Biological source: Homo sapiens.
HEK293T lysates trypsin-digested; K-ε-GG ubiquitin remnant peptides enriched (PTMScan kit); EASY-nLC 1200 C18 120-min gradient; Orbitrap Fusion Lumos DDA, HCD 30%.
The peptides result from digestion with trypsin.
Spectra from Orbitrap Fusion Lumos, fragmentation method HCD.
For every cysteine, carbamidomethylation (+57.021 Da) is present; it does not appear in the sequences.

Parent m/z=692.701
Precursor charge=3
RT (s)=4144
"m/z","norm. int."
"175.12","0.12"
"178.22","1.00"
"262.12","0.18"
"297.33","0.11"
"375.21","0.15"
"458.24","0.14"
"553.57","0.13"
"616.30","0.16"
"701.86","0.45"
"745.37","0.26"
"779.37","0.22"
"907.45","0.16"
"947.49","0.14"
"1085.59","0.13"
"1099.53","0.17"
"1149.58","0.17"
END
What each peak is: 175.12 y1+; 458.24 y4+; 616.30 y6+; 779.37 y7+; 1149.58 y9+; 701.86 y12++; 745.37 y13++; 262.12 b3+; 375.21 b4+
Shortlist:
1. FGGLVLSPVGK(+114.04)QYASPADR, 99%
Formula: C93H146N26O28
Theoretical neutral mass: 2075.0800 Da
Share of listed intensity explained: 50%
Cleavages seen: 9 of 18
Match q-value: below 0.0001
Neutral mass: 2075.081 Da
Order taken from the database: F1-G3, V5-L6, P8-G10, K11-Q12, A14-S15, P16-D18